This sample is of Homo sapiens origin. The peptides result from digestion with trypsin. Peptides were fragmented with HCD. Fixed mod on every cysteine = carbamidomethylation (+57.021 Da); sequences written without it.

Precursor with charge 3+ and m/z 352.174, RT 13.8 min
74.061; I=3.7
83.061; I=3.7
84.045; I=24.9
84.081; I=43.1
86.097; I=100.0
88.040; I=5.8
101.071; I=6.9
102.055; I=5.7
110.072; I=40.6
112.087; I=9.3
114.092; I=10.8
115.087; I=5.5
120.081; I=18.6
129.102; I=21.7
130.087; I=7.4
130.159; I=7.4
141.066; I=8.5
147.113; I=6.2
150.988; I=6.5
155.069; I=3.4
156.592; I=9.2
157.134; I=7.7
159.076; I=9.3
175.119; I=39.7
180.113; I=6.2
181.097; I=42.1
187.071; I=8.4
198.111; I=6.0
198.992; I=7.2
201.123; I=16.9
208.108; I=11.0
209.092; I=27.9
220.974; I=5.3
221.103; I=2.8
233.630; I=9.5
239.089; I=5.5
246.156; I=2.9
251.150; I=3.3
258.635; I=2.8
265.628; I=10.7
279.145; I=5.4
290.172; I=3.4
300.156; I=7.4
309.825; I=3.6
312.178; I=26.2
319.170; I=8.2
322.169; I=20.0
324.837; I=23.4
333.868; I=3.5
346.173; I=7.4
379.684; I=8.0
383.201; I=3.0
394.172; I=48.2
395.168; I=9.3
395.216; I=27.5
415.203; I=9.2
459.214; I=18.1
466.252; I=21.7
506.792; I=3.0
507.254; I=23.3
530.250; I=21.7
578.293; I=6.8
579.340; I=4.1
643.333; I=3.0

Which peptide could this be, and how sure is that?
QPADLAM[Oxidation]HR [0.99]

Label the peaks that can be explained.
84.045 (Imm-Q-NH3), 86.097 (Imm-L/I), 88.040 (Imm-D), 101.071 (a1), 110.072 (Imm-H), 112.087 (Imm-R-NH3), 156.592 (y2++), 159.076 (int AD-CO), 175.119 (y1), 187.071 (int AD), 208.108 (b2-H2O), 209.092 (b2-NH3), 233.630 (y4-CH4SO++), 265.628 (y4++), 279.145 (b3-H2O), 290.172 (y5-CH4SO++), 300.156 (int ADL), 312.178 (y2), 322.169 (y5++), 346.173 (prec-H2O+++), 379.684 (y6++), 383.201 (y7-CH4SO++), 394.172 (b4-H2O), 395.216 (y3-CH4SO), 415.203 (y7++), 459.214 (y3), 466.252 (y4-CH4SO), 507.254 (b5-H2O), 530.250 (y4), 578.293 (b6-H2O), 579.340 (y5-CH4SO), 643.333 (y5)

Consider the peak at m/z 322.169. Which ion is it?
mz=322.169; ion=y5++; description=the last 5 residues (LAMHR), charge 2+

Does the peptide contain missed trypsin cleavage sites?
No.

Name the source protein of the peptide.
Zinc finger protein 668 (ZNF668, Q96K58), residues 319 to 327.